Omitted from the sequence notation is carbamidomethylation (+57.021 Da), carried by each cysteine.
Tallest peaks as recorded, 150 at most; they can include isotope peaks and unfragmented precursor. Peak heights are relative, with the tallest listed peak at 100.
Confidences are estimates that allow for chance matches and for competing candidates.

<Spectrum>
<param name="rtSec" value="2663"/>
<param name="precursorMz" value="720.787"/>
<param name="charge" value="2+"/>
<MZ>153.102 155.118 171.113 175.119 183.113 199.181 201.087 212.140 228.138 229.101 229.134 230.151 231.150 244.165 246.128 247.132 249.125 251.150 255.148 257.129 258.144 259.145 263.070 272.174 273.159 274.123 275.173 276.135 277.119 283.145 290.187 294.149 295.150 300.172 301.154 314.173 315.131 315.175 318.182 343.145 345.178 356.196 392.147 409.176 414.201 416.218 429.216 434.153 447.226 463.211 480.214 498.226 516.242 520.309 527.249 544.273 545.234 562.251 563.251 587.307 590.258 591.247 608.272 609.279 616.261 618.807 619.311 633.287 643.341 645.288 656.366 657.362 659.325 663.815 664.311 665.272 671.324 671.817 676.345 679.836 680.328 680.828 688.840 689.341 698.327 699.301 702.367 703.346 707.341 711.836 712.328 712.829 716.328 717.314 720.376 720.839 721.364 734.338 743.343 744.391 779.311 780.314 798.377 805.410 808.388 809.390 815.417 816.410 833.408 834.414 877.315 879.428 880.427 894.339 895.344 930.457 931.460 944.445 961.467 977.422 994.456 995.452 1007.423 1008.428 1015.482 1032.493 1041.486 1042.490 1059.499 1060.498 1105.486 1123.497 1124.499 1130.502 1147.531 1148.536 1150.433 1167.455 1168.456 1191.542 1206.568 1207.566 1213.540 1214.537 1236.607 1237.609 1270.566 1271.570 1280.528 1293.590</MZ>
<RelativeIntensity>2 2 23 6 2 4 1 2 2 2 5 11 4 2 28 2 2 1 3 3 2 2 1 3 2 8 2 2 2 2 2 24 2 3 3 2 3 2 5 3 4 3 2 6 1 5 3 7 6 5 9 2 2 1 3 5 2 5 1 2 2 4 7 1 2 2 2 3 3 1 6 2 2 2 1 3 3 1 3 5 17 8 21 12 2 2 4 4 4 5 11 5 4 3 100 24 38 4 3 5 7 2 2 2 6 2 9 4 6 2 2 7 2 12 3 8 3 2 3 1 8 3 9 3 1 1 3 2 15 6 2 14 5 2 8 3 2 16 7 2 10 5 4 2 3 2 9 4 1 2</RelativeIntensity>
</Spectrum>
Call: CLCLDNSDQCR
Assignment confidence: 99%
Calculated mass: 1439.5592 Da; Share of listed intensity explained: 15%; Bond coverage: 8 of 10; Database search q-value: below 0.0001; Source protein: Secreted protein acidic and rich in cysteine (732958, Q1HPY3); Location: 153-163; Observed mass: 1439.559 Da; Stretches of unproven order: S7-D8, Q9-C10
Interpreted peaks: [(175.119, "y1"), (463.211, "y3"), (665.272, "y5"), (779.311, "y6"), (894.339, "y7"), (1007.423, "y8"), (1167.455, "y9"), (1280.528, "y10"), (274.123, "b2"), (434.153, "b3"), (877.315, "y7-NH3"), (1150.433, "y9-NH3"), (246.128, "a2"), (247.132, "a2 13C"), (780.314, "y6 13C"), (895.344, "y7 13C"), (1008.428, "y8 13C"), (1168.456, "y9 13C")]

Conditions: Species of origin: Bombyx mori. Experimental condition: material: whole animal; time: pupa, day 3 post-pupation; stage: pupa. For digestion, trypsin was used. Data were collected with HCD fragmentation on Orbitrap Exploris 480.